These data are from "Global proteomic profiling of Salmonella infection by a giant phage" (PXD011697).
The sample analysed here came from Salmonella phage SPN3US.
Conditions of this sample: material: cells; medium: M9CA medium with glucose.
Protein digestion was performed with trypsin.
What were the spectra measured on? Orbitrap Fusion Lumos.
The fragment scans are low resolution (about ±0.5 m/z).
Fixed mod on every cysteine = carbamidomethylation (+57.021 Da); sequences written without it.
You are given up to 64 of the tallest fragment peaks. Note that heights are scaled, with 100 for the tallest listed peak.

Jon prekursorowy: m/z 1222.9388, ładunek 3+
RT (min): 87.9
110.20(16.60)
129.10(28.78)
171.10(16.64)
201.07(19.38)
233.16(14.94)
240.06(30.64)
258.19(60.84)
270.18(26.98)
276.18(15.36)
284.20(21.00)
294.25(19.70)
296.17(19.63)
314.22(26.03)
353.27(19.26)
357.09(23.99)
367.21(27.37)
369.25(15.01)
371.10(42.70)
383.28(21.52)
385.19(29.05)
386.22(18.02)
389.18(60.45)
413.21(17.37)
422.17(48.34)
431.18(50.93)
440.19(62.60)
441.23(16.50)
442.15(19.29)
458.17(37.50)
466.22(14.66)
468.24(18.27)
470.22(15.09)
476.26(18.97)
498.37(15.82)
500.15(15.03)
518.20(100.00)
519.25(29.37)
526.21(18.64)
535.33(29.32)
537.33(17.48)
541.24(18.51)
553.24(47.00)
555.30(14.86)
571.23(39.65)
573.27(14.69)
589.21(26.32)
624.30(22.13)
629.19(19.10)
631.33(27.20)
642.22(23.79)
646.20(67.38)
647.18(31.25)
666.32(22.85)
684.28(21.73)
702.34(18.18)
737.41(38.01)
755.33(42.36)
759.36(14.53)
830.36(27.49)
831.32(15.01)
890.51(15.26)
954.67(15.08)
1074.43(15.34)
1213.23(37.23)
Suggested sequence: TSSLSILAIAGVEPYQEKPGEEYMNEAQLSHFK, near certain
Elemental formula: C163H252N40O54S | Bond coverage: 14 of 32 | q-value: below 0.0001 | Precursor neutral mass: 3665.795 Da | Order taken from the database: T1-L4, A8-E13, P14-E17, P19-M24, N25-E26, F32-K33
Ions assigned:
y1-H2O 129.10
b2-H2O 171.10
b3 or y2-H2O 276.18
y2 294.25
b4-H2O 371.10
b4 389.18
y3-H2O 413.21
y3 431.18
b5-H2O 458.17
b5 476.26
y4-H2O 500.15
y4 518.20
y4 isotope 519.25
y9^2 537.33
b6-H2O 571.23
b6 589.21
y5 631.33
y11^2 or b7-H2O 684.28
b7 702.34
b8-H2O 755.33
y6 759.36
y7 830.36
y7 isotope 831.32
y15^2 890.51
y16^2 954.67
y20^2 1213.23